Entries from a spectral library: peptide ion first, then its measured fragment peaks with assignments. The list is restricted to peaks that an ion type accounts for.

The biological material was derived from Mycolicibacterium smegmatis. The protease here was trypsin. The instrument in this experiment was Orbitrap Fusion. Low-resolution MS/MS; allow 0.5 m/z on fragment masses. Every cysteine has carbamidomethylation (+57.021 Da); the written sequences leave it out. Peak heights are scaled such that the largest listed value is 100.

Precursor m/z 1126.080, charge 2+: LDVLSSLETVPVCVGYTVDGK
129.1: 25 <y1-H2O>
136.1: 22 <Imm-Y>
187.2: 19 <y2-NH3>
201.2: 30 <a2>
204.2: 19 <y2>
229.1: 27 <b2>
300.2: 16 <a3>
319.2: 23 <y3>
328.2: 61 <b3>
441.3: 18 <b4>
500.3: 16 <a5>
510.3: 30 <b5-H2O>
519.2: 33 <y5>
597.4: 28 <b6-H2O>
615.4: 20 <b6>
682.3: 19 <y6>
710.4: 18 <b7-H2O>
739.4: 41 <y7>
740.3: 21 <y7 M+1>
838.5: 16 <y8>
940.6: 14 <b9-H2O>
998.4: 22 <y9>
999.5: 17 <y9 M+1>
1194.6: 100 <y11>
1195.7: 76 <y11 M+1>
Confidence in the match: 99%

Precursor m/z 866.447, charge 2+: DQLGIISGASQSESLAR
157.1: 18 <y1-H2O>
175.1: 49 <y1>
226.1: 21 <b2-H2O>
244.1: 68 <b2>
357.2: 18 <b3>
397.2: 25 <b4-NH3>
414.3: 44 <b4>
415.3: 16 <b4 M+1>
527.3: 18 <b5>
612.4: 16 <a6>
857.7: 31 <prec-H2O++>
877.4: 15 <y8>
948.6: 17 <y9>
988.5: 20 <y10-NH3>
1005.5: 44 <y10>
1006.5: 14 <y10 M+1>
1092.6: 100 <y11>
1093.7: 31 <y11 M+1>
1205.6: 77 <y12>
1206.7: 27 <y12 M+1>
1375.7: 18 <y14>
Confidence in the match: 99%

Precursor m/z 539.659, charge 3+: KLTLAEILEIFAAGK
147.1: 20 <y1>
204.2: 58 <y2>
214.2: 8 <a2>
247.3: 7 <y5++>
275.2: 82 <y3>
343.2: 16 <b3>
346.2: 53 <y4>
456.3: 12 <b4>
493.3: 96 <y5>
494.3: 25 <y5 M+1>
527.3: 24 <b5>
606.3: 85 <y6>
607.4: 17 <y6 M+1>
656.4: 100 <b6>
657.5: 44 <b6 M+1>
735.4: 71 <y7>
736.5: 36 <y7 M+1>
769.5: 98 <b7>
770.4: 42 <b7 M+1>
848.5: 35 <y8>
849.6: 13 <y8 M+1>
882.6: 19 <b8>
883.7: 14 <b8 M+1>
1011.7: 16 <b9>
Confidence in the match: 99%